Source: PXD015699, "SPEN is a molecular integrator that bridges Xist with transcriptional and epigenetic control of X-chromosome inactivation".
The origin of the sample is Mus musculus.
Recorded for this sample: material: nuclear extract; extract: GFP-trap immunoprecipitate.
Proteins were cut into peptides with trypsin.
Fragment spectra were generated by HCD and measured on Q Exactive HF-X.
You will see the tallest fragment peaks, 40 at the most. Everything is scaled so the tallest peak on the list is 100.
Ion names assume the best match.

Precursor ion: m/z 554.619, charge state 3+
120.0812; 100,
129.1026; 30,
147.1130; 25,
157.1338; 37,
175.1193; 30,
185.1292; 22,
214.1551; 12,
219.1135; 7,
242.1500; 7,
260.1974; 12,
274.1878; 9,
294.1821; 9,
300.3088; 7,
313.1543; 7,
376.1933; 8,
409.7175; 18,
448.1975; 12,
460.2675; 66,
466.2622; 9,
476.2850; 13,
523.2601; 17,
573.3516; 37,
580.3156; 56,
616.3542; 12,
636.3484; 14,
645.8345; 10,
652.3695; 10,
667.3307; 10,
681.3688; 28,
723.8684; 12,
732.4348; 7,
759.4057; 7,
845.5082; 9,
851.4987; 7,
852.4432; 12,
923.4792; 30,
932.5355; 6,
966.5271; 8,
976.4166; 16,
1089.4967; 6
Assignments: F immonium = 120.0812; y1 = 175.1193; y2 = 274.1878; b3 = 448.1975; y3 = 460.2675; y4 = 573.3516; b8 = 976.4166; b9 = 1089.4967
Top hit: FYHLADDNLIWVR
P(correct): 0.99
Competing matches: n/a
Modifications: none
Elemental formula: C79H112N20O20
Monoisotopic mass: 1660.8362 Da
Bonds covered: 6 of 12
Source protein: F-box only protein 15 (Fbxo15, Q9QZN0)
Position in protein: 28-40
Species: Mus musculus
Measured neutral mass: 1660.835 Da
Order not fixed by the main ion series: F1-H3, L4-N8